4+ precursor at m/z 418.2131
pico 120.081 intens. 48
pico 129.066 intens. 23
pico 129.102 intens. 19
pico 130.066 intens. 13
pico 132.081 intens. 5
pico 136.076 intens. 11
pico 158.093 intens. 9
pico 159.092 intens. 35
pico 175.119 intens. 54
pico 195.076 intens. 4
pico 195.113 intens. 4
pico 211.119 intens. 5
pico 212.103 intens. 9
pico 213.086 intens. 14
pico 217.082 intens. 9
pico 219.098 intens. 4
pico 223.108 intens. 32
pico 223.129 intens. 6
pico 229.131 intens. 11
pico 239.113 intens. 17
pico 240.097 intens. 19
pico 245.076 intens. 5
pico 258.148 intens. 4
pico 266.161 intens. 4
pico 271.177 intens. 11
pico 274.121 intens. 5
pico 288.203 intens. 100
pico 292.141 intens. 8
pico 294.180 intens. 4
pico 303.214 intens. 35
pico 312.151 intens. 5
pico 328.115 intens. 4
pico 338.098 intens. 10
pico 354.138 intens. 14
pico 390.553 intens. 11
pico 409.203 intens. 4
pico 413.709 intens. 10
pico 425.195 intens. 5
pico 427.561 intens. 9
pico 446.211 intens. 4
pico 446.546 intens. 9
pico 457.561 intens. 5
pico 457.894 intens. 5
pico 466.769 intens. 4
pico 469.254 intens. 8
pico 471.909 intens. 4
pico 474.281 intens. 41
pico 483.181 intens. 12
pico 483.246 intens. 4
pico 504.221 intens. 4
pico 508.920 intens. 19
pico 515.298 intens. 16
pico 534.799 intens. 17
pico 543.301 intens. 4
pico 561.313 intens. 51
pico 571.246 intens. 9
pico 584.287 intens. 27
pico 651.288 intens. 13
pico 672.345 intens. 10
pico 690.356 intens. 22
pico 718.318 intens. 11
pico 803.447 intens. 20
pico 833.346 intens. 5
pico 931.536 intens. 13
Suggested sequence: QQDETHKLESWLR
Probability correct: 99%
Calculated monoisotopic mass: 1668.8220 Da
Share of listed intensity explained: 55%
Bonds covered: 10 of 12
Organism: Homo sapiens
Observed mass: 1668.823 Da
Residues whose order the peaks leave open: D3-E4
Marked peaks:
y1-NH3 158.093
immonium W 159.092
y1 175.119
internal ES 217.082
a2 229.131
b2-H2O 239.113
b2-NH3 240.097
internal DE 245.076
internal HK 266.161
y2-NH3 271.177
internal SW 274.121
y2 288.203
b3-H2O 354.138
y9+++ 390.553
precursor-H2O++++ 413.709
b7-H2O++ 425.195
y11+++ 471.909
y3 474.281
b4-H2O 483.181
y8++ 534.799
y4-H2O 543.301
y4 561.313
y5-H2O 672.345
y5 690.356
y6 803.447
y7 931.536

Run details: The biological material was derived from Homo sapiens. Sample conditions: strain: LoVo. For digestion, trypsin was used. Which fragmentation method? HCD.